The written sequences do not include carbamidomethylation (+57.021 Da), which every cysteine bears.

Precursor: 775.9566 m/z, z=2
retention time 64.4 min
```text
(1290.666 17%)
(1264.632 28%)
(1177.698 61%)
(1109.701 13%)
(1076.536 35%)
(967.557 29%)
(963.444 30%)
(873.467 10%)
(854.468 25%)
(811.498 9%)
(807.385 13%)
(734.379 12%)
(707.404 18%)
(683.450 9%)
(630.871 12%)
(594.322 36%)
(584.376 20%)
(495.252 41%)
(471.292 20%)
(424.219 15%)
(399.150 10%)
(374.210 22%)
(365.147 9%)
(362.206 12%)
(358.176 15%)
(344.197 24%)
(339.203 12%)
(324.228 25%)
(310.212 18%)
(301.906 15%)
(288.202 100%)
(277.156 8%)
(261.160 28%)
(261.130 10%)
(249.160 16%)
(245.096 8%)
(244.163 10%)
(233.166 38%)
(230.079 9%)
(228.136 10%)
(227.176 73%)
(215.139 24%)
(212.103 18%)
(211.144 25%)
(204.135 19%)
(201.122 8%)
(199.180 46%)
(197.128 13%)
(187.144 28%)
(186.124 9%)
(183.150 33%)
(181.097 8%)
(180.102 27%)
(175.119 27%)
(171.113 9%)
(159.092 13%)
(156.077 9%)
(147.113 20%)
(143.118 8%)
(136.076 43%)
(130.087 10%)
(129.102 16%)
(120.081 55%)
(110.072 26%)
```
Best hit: ILM[Oxidation]PILFIVAGYGK
ID confidence: near certain
PTMs: oxidation on M3 | Calculated mass: 1549.8942 Da | Share of listed intensity explained: 46%
Annotation: immonium F (120.081), y1-H2O (129.102), y1-NH3 (130.087), immonium Y (136.076), y1 (147.113), y2-H2O (186.124), a2 (199.180), y2 (204.135), b2 (227.176), int VAG (228.136), b3-CH4SO (310.212), int PIL (324.228), int LM[Oxidation]P (358.176), b3 (374.210), y4 (424.219), int PILF (471.292), y5 (495.252), int PILFI (584.376), y6 (594.322), int PILFIV (683.450), y7 (707.404), y8 (854.468), y9 (967.557), y11 (1177.698)

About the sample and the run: The proteins were cleaved with trypsin. Spectra from Q Exactive, fragmentation method HCD.